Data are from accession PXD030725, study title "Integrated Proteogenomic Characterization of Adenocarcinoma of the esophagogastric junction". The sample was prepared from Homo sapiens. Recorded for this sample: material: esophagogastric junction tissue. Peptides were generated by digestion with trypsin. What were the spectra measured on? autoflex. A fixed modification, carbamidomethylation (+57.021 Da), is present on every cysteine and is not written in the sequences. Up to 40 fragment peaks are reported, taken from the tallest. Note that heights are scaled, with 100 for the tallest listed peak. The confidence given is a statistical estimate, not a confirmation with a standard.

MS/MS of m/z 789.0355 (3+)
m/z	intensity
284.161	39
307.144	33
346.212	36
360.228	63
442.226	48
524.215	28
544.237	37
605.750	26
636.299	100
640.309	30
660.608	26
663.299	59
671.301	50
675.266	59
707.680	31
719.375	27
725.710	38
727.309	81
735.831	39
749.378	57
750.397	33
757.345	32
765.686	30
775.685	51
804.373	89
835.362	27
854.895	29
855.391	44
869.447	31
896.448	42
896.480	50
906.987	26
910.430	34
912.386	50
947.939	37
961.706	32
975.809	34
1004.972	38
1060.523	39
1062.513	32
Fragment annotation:
307.144 → y2
636.299 → y5
749.378 → y6
896.448 → y7
727.309 → b6
671.301 → b12^2+
605.750 → b11-H2O^2+
Top candidate: THPDFEPSTESLQFLLDTCK
Reliability: probable
Modifications: only the fixed ones | Theoretical neutral mass: 2364.0944 Da | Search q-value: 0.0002 | Protein match: NEDD8-activating enzyme E1 catalytic subunit (UBA3, Q8TBC4) | Neutral mass: 2364.085 Da | Cleavage: one end was not made by the enzyme